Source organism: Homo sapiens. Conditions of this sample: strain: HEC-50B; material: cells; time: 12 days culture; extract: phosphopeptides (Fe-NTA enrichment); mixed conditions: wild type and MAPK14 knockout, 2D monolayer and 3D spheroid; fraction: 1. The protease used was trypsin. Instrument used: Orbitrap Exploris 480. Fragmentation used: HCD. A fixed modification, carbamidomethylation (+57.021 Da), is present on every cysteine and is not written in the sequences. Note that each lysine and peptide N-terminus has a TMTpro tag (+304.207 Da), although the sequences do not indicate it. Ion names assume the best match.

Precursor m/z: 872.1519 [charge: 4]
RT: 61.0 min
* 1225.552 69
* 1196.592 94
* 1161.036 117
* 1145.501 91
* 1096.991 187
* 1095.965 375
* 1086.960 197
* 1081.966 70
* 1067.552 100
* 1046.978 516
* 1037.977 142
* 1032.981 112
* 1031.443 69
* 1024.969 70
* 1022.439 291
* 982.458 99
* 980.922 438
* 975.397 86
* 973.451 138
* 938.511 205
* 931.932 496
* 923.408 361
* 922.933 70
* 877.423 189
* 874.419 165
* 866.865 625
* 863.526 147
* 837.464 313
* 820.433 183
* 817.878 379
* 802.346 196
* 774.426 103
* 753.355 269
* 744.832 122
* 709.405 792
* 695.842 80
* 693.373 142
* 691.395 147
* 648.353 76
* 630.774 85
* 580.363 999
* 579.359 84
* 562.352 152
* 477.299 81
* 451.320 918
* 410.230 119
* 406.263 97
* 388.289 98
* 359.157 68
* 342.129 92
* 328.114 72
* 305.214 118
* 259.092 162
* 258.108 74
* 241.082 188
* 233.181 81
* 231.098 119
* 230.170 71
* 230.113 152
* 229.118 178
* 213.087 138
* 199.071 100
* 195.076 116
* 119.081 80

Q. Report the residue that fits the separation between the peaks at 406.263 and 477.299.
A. Peak-to-peak difference 71.036; matches alanine (A), residue mass 71.037.

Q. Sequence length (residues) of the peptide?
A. Length: 24 residues.

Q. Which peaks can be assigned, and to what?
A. 451.320 [y1] | 580.363 [y2] | 709.405 [y3] | 837.464 [y4] | 938.511 [y5] | 1067.552 [y6] | 1196.592 [y7] | 406.263 [b1] | 477.299 [b2] | 693.373 [b4] | 975.397 [b6] | 630.774 [b8++] | 744.832 [b10++] | 802.346 [b11++] | 866.865 [b12++] | 923.408 [b13++] | 980.922 [b14++] | 1031.443 [b15++] | 1095.965 [b16++] | 1145.501 [b17++] | 562.352 [y2-H2O] | 691.395 [y3-H2O] | 820.433 [y4-NH3] | 410.230 [y4-H2O++] | 695.842 [b10-H3PO4++] | 753.355 [b11-H3PO4++] | 817.878 [b12-H3PO4++] | 874.419 [b13-H3PO4++] | 931.932 [b14-H3PO4++] | 982.458 [b15-H3PO4++] | 1022.439 [b15-H2O++] | 1046.978 [b16-H3PO4++] | 1086.960 [b16-H2O++] | 1161.036 [b18-H3PO4++] | 1225.552 [b19-H3PO4++] | 213.087 [TE-H2O internal] | 229.118 [ID internal] | 230.113 [TQ internal] | 231.098 [TE internal] | 241.082 [EE-H2O internal] | 258.108 [QE internal] | 259.092 [EE internal] | 359.157 [ETQ internal] | 305.214 [tag ion]

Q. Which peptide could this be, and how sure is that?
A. {"TATDS[Phospho]DERIDDEIDTEVEETQEEK": 0.90, "TAT[Phospho]DSDERIDDEIDTEVEETQEEK": 0.05}

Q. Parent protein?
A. Zinc finger CCCH domain-containing protein 8 (ZC3H8, Q8N5P1), residues 18 to 41.

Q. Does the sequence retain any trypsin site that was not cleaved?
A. Yes; the enzyme missed 1, after R8.

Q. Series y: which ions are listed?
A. y1, y2, y3, y4, y5, y6 and y7.